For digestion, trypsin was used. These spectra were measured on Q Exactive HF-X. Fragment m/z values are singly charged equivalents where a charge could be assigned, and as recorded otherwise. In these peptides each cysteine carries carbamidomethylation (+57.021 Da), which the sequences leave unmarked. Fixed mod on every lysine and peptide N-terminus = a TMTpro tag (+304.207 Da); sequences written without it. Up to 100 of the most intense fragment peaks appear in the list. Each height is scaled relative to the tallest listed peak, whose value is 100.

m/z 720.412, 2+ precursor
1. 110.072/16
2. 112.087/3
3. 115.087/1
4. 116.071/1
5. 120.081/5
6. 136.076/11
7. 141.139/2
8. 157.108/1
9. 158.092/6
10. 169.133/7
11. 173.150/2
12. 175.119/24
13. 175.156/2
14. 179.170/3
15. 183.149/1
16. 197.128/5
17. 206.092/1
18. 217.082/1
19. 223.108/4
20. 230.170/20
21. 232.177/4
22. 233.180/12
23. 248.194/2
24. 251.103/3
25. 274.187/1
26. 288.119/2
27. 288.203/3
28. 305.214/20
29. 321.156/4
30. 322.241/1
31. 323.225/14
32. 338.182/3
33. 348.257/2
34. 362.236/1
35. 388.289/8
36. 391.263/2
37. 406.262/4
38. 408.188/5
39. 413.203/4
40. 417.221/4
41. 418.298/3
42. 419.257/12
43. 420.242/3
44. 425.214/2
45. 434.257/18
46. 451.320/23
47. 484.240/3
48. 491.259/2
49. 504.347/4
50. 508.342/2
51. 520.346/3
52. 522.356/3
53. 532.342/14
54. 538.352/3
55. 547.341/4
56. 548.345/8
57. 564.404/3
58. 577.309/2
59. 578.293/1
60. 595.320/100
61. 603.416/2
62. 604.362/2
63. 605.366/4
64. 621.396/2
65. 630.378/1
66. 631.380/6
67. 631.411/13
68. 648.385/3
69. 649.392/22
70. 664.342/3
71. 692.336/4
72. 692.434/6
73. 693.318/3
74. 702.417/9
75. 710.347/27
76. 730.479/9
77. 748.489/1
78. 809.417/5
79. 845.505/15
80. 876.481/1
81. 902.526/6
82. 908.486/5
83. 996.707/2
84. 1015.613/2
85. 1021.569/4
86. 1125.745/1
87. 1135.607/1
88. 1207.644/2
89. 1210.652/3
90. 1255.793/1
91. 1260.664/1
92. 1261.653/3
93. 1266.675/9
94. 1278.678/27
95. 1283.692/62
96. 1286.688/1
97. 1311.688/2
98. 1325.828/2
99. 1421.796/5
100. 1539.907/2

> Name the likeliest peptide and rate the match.
NIVVDGISYR
Certainty: confident, 99%

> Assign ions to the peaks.
y1 +R at 175.119 | y2 +Y at 338.182 | y3 +S at 425.214 | y5 +GI at 595.320 | y6 +D at 710.347 | y7 +V at 809.417 | y8 +V at 908.486 | y9 +I at 1021.569 | b1 +N at 419.257 | b2 +I at 532.342 | b3 +V at 631.411 | b4 +V at 730.479 | b5 +D at 845.505 | b6 +G at 902.526 | b7 +I at 1015.613 | y1-H2O at 157.108 | y1-NH3 at 158.092 | y2-NH3 at 321.156 | y3-NH3 at 408.188 | y5-H2O at 577.309 | y5-NH3 at 578.293 | y6-H2O at 692.336 | y6-NH3 at 693.318 | a1 at 391.263 | a2 at 504.347 | a3 at 603.416 | int(SY-CO) at 223.108 | int(SY) at 251.103 | imm. R-NH3 at 112.087 | imm. Y at 136.076 | intact tag at 305.214

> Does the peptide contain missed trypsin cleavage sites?
None were missed.

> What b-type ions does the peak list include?
b1, b2, b3, b4, b5, b6 and b7.

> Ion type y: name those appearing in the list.
y1, y2, y3, y5, y6, y7, y8 and y9.

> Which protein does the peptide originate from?
Alpha-2-macroglobulin-like (LOC103049361, A0A9F5IN91), residues 652 to 661.